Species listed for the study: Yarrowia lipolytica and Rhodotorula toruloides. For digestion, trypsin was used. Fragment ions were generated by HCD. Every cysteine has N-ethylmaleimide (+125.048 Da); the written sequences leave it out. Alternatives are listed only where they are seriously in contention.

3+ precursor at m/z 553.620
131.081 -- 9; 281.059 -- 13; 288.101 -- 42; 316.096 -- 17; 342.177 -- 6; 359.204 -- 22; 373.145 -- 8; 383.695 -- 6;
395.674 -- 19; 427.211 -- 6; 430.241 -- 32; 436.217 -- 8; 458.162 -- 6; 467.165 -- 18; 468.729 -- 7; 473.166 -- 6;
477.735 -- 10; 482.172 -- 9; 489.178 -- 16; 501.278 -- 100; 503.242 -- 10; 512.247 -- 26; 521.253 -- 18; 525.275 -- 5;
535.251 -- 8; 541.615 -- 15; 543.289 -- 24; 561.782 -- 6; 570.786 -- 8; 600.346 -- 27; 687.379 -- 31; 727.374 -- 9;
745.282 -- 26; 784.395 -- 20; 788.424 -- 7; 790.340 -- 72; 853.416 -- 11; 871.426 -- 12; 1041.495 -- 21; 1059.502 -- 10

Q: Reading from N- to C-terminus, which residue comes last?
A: Arginine (R).

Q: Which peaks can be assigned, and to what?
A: y3 +PSR 359.20; y4 +A 430.24; y5 +A 501.28; y6 +V 600.35; y7 +S 687.38; y8 +T 788.42; b5 543.29; b7 +PS 727.37; b8 +G 784.40; b9 +S 871.43; b9++ 436.22; b11 +TS 1059.50; y3-NH3 342.18; b5-H2O 525.28; b8-H2O++ 383.70; b9-H2O 853.42; b9-H2O++ 427.21; b10-H2O++ 477.74; b11-H2O 1041.50; b11-H2O++ 521.25; b12-H2O++ 570.79

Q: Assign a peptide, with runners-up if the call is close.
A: SRPTTPSGSTSVAAPSR
Match confidence: 99%

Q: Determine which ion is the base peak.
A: Peak at m/z 501.278, assigned y5: the last 5 residues (AAPSR), charge 1+.

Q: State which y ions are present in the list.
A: y3, y4, y5, y6, y7 and y8.

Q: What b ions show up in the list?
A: b5, b7, b8, b9 and b11.